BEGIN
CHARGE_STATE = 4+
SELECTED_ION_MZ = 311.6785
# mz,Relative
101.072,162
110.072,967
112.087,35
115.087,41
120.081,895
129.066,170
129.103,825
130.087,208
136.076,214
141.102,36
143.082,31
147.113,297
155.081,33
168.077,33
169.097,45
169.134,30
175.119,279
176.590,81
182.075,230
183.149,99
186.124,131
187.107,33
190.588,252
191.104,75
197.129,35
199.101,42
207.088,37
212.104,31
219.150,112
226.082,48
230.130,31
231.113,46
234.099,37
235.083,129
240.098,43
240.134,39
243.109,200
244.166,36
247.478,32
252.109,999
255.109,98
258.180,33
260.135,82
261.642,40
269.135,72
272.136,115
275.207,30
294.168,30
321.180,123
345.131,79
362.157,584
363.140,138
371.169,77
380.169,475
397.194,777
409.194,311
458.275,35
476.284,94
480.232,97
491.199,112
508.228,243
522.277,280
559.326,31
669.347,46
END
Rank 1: DRHLFVGSGKK
ID confidence: 99%
Mods: none
Monoisotopic mass: 1242.6833 Da
Precursor error: +1.3 ppm
Bonds covered: 7 of 10
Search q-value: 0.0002
Protein's organism: Neurospora crassa
Order taken from the database: D1-R2, G7-G9
Peaks accounted for: 147.11 y1 | 275.21 y2 | 476.28 y5 | 272.14 b2 | 409.19 b3 | 522.28 b4 | 261.64 b4++ | 669.35 b5 | 129.10 y1-H2O | 130.09 y1-NH3 | 258.18 y2-NH3 | 458.28 y5-H2O | 230.13 y5-NH3++ | 255.11 b2-NH3 | 110.07 Imm-H | 112.09 Imm-R-NH3 | 120.08 Imm-F

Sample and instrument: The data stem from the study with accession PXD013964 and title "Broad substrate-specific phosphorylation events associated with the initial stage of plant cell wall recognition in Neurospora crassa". The biological source of the sample is Neurospora crassa. Recorded for this sample: strain: FGSC 2489; genotype: wild type; medium: Vogel's salts, pre-grown on 2% sucrose; treatment: D-galacturonic acid + L-rhamnose; dose: 1 mM each; time: 2 minute. Protease for the digest: trypsin. MS used: Q Exactive.